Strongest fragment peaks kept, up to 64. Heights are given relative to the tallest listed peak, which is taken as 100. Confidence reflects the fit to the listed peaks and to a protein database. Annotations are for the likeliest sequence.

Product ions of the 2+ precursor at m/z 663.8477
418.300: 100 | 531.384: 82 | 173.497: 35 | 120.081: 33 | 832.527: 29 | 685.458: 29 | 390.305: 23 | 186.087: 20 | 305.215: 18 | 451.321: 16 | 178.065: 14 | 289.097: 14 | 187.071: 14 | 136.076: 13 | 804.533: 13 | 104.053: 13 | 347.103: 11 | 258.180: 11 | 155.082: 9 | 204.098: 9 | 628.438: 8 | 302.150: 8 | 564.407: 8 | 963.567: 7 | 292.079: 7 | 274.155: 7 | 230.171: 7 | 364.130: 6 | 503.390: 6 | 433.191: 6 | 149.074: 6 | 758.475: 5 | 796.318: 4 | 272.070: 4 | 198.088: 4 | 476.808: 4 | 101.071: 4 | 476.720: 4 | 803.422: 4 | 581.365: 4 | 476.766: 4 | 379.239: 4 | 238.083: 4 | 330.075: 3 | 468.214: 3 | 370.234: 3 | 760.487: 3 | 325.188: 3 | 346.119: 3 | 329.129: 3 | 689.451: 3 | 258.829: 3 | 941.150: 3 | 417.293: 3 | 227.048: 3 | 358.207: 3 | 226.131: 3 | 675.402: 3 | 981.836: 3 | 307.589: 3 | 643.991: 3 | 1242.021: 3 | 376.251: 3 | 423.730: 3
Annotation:
y2+ 204.098
y3+ 364.130
y7+ 796.318
b1+ 418.300
b2+ 531.384
b3+ 628.438
b4+ 685.458
b5+ 832.527
b6+ 963.567
y2-H2O+ 186.087
y2-NH3+ 187.071
y3-H2O+ 346.119
y3-NH3+ 347.103
a1+ 390.305
a2+ 503.390
a5+ 804.533
internal PG 155.082
internal C[Carbamidomethyl]Q 289.097
internal MC[Carbamidomethyl] 292.079
internal PGF 302.150
internal PGFM 433.191
imm. Q 101.071
imm. M 104.053
imm. F 120.081
cleaved tag 305.215
Rank 1: [TMTpro]-IIPGFMC[Carbamidomethyl]QG
Probability: 99%
Also possible: n/a
Modifications: a TMTpro tag on the N-terminus and carbamidomethylation on C7
Molecular formula: C53[13C]7H96N12[15N]2O15S2
Calculated mass: 1325.6797 Da
Bond coverage: 7 of 8
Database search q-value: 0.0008
Protein: Peptidyl-prolyl cis-trans isomerase A (Ppia, P17742)
Protein's organism: Mus musculus
Precursor neutral mass: 1325.681 Da
Termini: one end was not made by the enzyme

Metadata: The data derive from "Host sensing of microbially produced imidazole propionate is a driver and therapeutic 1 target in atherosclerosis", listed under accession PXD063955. Sample: Mus musculus. The proteins had been digested by trypsin. The peptide ions were fragmented by HCD; the mass spectrometer was Orbitrap Fusion.